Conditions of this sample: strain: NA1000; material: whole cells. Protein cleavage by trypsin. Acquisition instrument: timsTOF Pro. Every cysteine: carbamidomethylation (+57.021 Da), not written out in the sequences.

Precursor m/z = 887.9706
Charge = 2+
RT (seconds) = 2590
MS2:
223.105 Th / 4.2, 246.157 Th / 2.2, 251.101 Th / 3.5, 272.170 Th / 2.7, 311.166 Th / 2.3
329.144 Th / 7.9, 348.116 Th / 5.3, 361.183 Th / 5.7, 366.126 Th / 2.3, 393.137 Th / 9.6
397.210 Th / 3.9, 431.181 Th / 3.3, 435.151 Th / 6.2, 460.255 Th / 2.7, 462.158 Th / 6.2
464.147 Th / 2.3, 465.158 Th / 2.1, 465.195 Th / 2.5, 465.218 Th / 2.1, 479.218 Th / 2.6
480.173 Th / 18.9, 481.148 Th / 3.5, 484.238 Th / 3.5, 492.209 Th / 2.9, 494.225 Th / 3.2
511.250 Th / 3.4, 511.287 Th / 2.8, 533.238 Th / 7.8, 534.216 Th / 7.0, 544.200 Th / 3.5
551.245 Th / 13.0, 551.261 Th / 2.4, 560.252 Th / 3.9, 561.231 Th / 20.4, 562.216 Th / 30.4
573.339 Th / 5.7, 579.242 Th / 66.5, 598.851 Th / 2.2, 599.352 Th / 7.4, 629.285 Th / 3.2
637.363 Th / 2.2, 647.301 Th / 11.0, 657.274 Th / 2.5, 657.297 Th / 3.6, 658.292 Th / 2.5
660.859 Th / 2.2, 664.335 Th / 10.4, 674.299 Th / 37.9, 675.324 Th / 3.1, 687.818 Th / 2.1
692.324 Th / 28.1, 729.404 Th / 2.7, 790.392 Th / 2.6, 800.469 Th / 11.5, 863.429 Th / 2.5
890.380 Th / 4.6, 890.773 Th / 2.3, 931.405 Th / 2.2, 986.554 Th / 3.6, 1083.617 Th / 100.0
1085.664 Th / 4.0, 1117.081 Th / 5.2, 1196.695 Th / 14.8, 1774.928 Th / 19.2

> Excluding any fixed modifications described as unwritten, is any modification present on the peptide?
No, nothing to report.

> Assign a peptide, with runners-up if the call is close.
{"SYDNVLPSVNIIVDAR": "confident, 99%"}

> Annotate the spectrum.
ion	m/z
y2	246.16
y3	361.18
y4	460.26
y5	573.34
y7	800.47
y9	986.55
y10	1083.62
y11	1196.70
y11^2	598.85
b2	251.10
b3	366.13
b4	480.17
b5	579.24
b6	692.32
b3-H2O	348.12
b4-H2O	462.16
b5-H2O	561.23
b5-NH3	562.22
a2	223.11
a5	551.25
a6	664.34
precursor	1774.93
DNV internal	329.14
YDN internal	393.14
YDNV internal	492.21
PSVNI internal	511.29